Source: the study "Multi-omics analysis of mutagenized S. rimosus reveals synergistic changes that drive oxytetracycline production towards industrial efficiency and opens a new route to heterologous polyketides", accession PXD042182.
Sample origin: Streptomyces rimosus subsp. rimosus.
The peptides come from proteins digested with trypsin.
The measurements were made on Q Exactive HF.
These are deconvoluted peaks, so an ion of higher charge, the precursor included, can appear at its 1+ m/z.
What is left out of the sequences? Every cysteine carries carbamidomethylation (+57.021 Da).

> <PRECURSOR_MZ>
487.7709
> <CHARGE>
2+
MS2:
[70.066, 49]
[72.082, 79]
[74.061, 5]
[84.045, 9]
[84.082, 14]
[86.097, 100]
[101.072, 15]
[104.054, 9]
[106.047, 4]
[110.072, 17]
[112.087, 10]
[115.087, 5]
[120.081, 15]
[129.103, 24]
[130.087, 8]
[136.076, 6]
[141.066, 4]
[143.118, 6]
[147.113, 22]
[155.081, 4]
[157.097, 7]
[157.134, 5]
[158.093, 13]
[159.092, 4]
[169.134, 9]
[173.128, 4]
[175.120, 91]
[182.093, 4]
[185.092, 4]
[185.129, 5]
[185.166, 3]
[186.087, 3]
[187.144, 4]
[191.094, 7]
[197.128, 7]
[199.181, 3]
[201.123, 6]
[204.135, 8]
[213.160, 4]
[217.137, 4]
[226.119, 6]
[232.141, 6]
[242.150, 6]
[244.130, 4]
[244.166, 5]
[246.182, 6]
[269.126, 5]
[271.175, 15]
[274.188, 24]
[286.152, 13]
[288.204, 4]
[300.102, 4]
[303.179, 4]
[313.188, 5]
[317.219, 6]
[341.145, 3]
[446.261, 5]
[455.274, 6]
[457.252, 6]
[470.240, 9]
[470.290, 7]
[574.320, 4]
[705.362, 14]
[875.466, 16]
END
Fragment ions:
72.082 immonium V
84.045 immonium E-H2O
84.082 immonium K-NH3
86.097 immonium L/I
101.072 immonium Q
104.054 immonium M
129.103 a(2)
130.087 y(1)-NH3
147.113 y(1)
157.097 b(2)
204.135 y(2)
317.219 y(3)
446.261 y(4)
574.320 y(5)
705.362 y(6)
875.466 y(8)
Proposed sequence: VGLMQEIGK 0.99
Mods: none | Calculated monoisotopic mass: 973.5267 Da | Precursor error: +0.6 ppm | Explained intensity: 43% | Backbone bonds with an ion: 8 of 8 | Source protein: Tellurite resistance protein TerB (SRIMR7_20440, A0ABY3Z327) | Residues: 94-102